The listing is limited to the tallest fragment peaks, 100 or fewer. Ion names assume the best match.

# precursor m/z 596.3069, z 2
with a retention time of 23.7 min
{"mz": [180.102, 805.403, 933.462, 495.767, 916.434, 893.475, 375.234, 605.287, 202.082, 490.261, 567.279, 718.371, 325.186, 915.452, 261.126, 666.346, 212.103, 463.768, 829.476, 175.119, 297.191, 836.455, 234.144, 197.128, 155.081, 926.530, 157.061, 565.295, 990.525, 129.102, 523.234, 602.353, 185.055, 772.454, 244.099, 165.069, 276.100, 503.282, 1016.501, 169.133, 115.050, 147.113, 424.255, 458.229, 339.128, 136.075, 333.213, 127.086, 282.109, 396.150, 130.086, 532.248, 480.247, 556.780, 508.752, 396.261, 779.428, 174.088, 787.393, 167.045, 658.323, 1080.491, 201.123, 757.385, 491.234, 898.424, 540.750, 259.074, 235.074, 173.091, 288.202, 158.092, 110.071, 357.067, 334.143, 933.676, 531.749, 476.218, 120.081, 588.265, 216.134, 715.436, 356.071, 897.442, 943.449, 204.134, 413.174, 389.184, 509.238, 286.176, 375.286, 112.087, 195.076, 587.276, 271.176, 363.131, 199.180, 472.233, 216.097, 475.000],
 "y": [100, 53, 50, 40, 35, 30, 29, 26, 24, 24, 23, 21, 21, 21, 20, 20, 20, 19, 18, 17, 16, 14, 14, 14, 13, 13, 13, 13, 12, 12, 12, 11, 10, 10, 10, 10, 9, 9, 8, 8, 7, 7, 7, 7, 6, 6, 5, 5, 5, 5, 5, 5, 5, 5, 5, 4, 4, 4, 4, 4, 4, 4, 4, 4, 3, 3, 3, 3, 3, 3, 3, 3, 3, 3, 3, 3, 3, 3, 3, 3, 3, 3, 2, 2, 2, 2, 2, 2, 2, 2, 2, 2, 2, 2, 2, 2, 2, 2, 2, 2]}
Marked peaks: {"y1 +K": 147.113, "y2 +S": 234.144, "y3 +V": 333.213, "y4 +M[Oxidation]": 480.247, "y5 +S": 567.279, "y6 +V": 666.346, "y7 +L": 779.428, "y8 +G": 836.455, "y9 +G": 893.475, "y10 +P": 990.525, "y10++": 495.767, "b2 +SN": 202.082, "b5 +PGG": 413.174, "y1-H2O": 129.102, "y1-NH3": 130.086, "y2-H2O": 216.134, "y5-CH4SO": 503.282, "y6-CH4SO": 602.353, "y7-CH4SO": 715.436, "y8-CH4SO": 772.454, "y9-CH4SO": 829.476, "y10-CH4SO": 926.530, "y10-CH4SO++": 463.768, "b2-NH3": 185.055, "b3-NH3": 282.109, "b4-NH3": 339.128, "b5-NH3": 396.150, "b6-NH3": 509.238, "a2": 174.088, "int PGG": 212.103, "int PGGL": 325.186, "int VSM[Oxidation]": 334.143, "int PGGLV": 424.255}
Best hit: SNPGGLVSM[Oxidation]VSK
Posterior probability: 0.99
Chemical formula: C49H86N14O18S | Theoretical neutral mass: 1190.5965 Da | Error: +2.3 ppm | Explained intensity: 37%

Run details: Digestion: trypsin. Instrument: Q Exactive (fragmentation by HCD).